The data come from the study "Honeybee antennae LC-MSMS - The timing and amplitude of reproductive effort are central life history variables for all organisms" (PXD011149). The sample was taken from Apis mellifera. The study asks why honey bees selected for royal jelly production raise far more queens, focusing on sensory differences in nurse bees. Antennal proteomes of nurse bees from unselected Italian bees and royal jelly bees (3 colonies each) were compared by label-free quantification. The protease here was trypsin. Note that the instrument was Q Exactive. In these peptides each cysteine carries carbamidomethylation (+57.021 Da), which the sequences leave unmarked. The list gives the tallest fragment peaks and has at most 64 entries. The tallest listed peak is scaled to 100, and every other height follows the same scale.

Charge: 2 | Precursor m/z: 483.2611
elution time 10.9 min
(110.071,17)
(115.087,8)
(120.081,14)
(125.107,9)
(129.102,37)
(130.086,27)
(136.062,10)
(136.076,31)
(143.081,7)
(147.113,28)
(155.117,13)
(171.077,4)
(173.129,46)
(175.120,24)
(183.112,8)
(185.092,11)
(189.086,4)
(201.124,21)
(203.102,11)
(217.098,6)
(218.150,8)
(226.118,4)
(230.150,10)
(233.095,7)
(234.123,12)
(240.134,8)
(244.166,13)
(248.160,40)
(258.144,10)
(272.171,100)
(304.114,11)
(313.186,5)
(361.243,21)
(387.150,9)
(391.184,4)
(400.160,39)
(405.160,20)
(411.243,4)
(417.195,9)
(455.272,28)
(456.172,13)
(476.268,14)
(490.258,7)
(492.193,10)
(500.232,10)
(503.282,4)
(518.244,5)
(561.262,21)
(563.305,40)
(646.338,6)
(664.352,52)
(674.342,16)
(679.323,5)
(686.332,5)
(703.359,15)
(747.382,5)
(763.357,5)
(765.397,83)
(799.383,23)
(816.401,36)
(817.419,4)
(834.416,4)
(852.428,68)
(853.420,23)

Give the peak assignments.
147.113 [y1] | 248.160 [y2] | 361.243 [y3] | 476.268 [y4] | 563.305 [y5] | 664.352 [y6] | 765.397 [y7] | 852.428 [y8] | 201.124 [b2] | 490.258 [b5] | 129.102 [y1-H2O] | 130.086 [y1-NH3] | 230.150 [y2-H2O] | 646.338 [y6-H2O] | 747.382 [y7-H2O] | 834.416 [y8-H2O] | 183.112 [b2-H2O] | 173.129 [a2] | 171.077 [int ST-H2O] | 185.092 [int TT-H2O] | 189.086 [int ST] | 203.102 [int TT] | 304.114 [int TSD] | 405.160 [int TTSD] | 417.195 [int TSDI]

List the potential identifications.
LSTTSDITK
Match confidence: secure, 99%

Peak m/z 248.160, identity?
m/z 248.160 corresponds to y2, i.e. the last 2 residues (TK), charge 1+.

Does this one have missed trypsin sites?
None were missed.

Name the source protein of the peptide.
Apolipophorins (LOC408961, A0A7M7SQ18), residues 1491 to 1499.